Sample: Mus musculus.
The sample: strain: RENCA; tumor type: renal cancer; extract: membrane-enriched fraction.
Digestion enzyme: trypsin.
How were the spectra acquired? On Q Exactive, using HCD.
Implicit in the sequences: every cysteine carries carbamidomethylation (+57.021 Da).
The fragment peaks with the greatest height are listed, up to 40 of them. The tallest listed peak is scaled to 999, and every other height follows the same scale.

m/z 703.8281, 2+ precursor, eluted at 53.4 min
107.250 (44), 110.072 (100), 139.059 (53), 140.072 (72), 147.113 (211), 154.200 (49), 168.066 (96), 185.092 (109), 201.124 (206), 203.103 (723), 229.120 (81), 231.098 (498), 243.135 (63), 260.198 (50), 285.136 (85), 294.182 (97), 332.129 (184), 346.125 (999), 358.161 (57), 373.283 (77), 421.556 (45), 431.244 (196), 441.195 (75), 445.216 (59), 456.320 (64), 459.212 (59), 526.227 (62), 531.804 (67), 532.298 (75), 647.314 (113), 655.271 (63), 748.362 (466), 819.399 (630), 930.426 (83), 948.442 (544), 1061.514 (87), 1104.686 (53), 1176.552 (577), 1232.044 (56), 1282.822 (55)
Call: TEDLEATSEHFK, 0.99
Molecular formula: C60H91N15O24
Mass error: +3.9 ppm
Share of listed intensity explained: 81%
Backbone bonds with an ion: 9 of 11
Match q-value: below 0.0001
Protein match: Vesicle-associated membrane protein 8 (Vamp8, O70404)
Protein positions: 48-59
Taxon: Mus musculus
Neutral mass: 1405.642 Da
Order taken from the database: T1-E2, S8-E9
Ion assignments: 346.13 (b3); 203.10 (a2); 819.40 (y7); 1176.55 (y10); 948.44 (y8); 231.10 (b2); 748.36 (y6); 147.11 (y1); 201.12 (internal DL-CO); 431.24 (y3); 647.31 (y5); 110.07 (immonium H); 294.18 (y2); 285.14 (internal HF); 930.43 (y8-H2O); 229.12 (internal DL); 441.20 (b4-H2O); 243.14 (internal LE); 459.21 (b4); 358.16 (internal EDL)